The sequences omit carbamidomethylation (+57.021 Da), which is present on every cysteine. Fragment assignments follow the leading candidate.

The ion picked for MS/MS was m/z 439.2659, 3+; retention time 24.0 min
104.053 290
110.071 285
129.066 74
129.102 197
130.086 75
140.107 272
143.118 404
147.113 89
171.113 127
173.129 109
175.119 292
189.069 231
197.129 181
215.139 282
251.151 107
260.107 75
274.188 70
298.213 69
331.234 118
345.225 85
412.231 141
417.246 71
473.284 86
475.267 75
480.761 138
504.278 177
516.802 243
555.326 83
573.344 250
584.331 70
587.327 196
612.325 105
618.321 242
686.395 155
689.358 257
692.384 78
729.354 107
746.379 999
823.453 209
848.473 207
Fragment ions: y1+ +K = 147.113, y2+ +K(prop) = 331.234, y4+ +SH = 555.326, y5+ +H = 692.384, y7+ +GV = 848.473, y8++ +K(prop) = 516.802, y9++ +L = 573.344, b2+ +AV = 171.113, y1-H2O+ = 129.102, y1-NH3+ = 130.086, a2+ = 143.118, Imm-H = 110.071
Plausible peptides:
1) AVLK(prop)GVHSHK(prop)K (prob. 0.90)
Mods: propionylation on K4 and propionylation on K10
Cleavages seen: 7 of 10
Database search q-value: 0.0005
Organism: Homo sapiens
Neutral mass: 1314.776 Da

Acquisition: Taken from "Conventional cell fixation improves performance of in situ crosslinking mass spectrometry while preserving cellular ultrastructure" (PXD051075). The study covers Escherichia coli and Homo sapiens. The sample: strain: A549; material: cells; treatment: 4% formaldehyde fixation; dose: 1 mM labeling reagent; time: 30 min labeling; medium: Ham's F-12K with 10% FBS. The protease here was trypsin. Fragmentation was carried out by HCD, with Orbitrap Eclipse as the instrument.